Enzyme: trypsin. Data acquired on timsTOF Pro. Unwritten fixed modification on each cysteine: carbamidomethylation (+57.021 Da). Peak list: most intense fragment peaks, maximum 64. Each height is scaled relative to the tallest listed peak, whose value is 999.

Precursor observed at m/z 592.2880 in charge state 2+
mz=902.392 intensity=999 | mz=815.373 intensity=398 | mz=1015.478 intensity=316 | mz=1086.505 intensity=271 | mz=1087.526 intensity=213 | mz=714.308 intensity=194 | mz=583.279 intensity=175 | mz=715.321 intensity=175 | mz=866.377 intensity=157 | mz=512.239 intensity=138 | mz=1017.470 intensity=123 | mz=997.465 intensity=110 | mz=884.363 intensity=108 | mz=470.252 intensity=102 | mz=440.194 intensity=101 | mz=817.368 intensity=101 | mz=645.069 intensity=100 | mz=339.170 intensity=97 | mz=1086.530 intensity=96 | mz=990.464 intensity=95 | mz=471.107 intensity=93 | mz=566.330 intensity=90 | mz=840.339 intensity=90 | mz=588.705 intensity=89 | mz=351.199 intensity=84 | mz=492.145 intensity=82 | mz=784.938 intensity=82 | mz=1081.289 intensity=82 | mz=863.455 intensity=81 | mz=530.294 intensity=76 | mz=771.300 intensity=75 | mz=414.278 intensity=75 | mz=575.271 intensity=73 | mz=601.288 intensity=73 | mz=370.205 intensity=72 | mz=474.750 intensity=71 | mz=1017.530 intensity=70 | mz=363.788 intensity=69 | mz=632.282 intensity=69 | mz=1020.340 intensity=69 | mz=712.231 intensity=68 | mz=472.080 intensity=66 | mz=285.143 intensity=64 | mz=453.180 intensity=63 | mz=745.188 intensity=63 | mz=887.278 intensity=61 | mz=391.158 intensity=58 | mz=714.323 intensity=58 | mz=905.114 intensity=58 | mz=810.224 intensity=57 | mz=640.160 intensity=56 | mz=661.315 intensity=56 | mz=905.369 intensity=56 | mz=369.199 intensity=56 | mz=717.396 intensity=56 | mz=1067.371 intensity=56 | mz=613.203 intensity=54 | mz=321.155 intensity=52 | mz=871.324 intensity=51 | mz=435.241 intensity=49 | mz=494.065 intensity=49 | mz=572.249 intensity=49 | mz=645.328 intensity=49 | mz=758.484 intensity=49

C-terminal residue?
That is arginine (R).

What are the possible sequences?
PAISTMASSYR - high

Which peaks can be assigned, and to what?
902.392 y8, 815.373 y7, 1015.478 y9, 583.279 y5, 512.239 y4, 997.465 y9-H2O, 470.252 b5, 1086.530 y10, 351.199 b4-H2O, 601.288 b6, 391.158 int. STMA, 714.323 y6, 321.155 y2-NH3

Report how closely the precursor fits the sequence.
The calculated value is m/z 592.2924, and the resulting error is -7.5 ppm.